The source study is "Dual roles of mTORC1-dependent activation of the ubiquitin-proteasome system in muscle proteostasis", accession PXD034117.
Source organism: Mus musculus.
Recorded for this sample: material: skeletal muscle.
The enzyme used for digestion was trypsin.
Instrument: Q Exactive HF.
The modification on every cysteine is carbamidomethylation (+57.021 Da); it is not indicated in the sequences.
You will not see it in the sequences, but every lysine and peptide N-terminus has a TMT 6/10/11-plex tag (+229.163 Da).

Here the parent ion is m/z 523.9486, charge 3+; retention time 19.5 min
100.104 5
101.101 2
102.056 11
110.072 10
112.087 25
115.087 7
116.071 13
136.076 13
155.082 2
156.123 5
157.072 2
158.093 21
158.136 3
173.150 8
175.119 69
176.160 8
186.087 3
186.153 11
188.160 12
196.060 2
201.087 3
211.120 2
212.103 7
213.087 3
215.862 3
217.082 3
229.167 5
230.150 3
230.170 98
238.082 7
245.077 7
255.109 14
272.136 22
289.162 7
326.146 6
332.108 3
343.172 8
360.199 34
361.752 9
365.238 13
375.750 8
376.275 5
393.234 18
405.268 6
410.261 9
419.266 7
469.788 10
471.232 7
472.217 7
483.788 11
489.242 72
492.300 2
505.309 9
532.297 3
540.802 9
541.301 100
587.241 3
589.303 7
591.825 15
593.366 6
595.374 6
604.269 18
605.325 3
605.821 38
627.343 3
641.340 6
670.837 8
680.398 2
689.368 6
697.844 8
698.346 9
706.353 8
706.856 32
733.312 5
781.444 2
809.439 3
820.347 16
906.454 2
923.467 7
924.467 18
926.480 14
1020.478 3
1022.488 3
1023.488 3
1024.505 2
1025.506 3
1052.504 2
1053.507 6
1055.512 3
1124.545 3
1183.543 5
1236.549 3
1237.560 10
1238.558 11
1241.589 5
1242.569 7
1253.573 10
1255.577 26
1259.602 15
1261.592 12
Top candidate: YKSEDEANR (prob. 0.99)
Calculated monoisotopic mass: 1568.8200 Da
Share of listed intensity explained: 59%
Bonds covered: 8 of 8
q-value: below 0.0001
Observed mass: 1568.824 Da
Stretches of unproven order: none
Identified fragments: 102.056 is immonium E; 112.087 is immonium R-NH3; 136.076 is immonium Y; 158.093 is y1-NH3; 175.119 is y1; 186.087 is int AN; 201.087 is int EA; 217.082 is int SE; 230.170 is whole tag; 245.077 is int ED; 272.136 is y2-NH3; 289.162 is y2; 332.108 is int SED; 343.172 is y3-NH3; 360.199 is y3; 365.238 is a1; 375.750 is b2++; 393.234 is b1; 410.261 is b3-H2O++; 419.266 is b3++; 471.232 is y4-H2O; 472.217 is y4-NH3; 483.788 is b4++; 489.242 is y4; 532.297 is b5-H2O++; 541.301 is b5++; 587.241 is y5-NH3; 589.303 is y8++; 604.269 is y5; 605.821 is b6++; 641.340 is b7++; 689.368 is int KSED; 733.312 is y6; 820.347 is y7